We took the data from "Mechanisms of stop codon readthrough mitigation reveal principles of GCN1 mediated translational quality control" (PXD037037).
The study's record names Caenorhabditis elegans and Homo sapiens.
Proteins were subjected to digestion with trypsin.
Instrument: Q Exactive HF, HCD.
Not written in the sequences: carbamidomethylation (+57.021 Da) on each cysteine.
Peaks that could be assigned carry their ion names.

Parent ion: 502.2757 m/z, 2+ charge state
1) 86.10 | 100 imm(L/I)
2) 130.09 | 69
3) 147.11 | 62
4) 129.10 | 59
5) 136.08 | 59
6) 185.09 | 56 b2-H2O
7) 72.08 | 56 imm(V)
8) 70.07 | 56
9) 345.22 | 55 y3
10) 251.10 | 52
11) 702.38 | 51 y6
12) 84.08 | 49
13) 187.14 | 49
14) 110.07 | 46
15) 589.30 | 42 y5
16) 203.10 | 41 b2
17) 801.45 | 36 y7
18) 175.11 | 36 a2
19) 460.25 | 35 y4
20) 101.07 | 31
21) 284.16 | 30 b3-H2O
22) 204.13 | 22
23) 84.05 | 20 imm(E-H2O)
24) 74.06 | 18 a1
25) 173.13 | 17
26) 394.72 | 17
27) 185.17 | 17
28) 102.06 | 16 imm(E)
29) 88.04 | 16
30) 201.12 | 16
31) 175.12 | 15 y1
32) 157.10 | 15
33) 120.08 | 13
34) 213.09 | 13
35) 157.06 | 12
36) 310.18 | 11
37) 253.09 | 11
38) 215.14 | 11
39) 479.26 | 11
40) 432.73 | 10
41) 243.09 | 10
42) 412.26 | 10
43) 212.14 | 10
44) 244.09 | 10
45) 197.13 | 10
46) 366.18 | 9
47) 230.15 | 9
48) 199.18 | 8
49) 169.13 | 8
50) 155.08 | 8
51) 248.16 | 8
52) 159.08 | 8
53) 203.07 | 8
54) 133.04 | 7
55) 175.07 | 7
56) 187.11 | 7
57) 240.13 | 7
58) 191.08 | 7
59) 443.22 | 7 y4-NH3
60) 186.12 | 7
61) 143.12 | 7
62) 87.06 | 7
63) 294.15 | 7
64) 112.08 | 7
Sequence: TTVLEN[Deamidated]GLR [0.99]
Theoretical neutral mass: 1002.5346 Da | Error: +2.3 ppm | Explained intensity: 40% | Backbone bonds with an ion: 6 of 8 | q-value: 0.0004 | Measured neutral mass: 1002.537 Da | Order taken from the database: G7-L8